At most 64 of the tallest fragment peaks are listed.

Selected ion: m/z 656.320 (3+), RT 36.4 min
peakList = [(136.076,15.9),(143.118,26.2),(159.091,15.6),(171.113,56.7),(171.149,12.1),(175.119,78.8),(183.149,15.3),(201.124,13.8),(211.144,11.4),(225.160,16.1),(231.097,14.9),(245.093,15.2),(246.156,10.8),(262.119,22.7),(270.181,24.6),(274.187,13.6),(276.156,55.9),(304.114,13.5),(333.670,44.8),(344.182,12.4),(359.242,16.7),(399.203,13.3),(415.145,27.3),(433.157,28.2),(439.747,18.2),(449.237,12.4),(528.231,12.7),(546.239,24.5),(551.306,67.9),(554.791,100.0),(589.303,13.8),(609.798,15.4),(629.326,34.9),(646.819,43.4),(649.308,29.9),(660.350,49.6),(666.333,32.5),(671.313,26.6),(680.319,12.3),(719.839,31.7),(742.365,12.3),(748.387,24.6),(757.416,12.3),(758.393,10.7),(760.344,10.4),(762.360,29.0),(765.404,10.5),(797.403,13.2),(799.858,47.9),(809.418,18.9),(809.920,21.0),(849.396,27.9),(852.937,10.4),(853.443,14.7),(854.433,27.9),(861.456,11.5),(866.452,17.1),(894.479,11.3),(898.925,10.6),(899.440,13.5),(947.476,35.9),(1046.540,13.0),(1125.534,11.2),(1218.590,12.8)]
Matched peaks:
175.119 y1 +R
359.242 y3 +AL
762.360 y7
947.476 y9 +GK
1046.540 y10 +V
1218.590 y12 +GD
609.798 y12^2
719.839 y14^2 +GY
799.858 y15^2 +C[+57.0215]
849.396 y16^2 +V
898.925 y17^2 +V
171.113 b2 +VA
270.181 b3 +V
143.118 a2
136.076 imm Y
Rank 1: VAVVC[+57.0215]GYGDVGKGC[+57.0215]ADALR (prob. 99%)
Modified residues: carbamidomethylation on C5 and carbamidomethylation on C14
Formula: C82H135N25O27S2
Explained intensity: 29%
Species: Frankia alni
Observed mass: 1965.938 Da

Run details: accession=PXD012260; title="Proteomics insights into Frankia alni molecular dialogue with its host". The sample material stems from Frankia alni ACN14a. Recorded for this sample: strain: ACN14a. Digestion: trypsin. Instrument for these spectra: Q Exactive.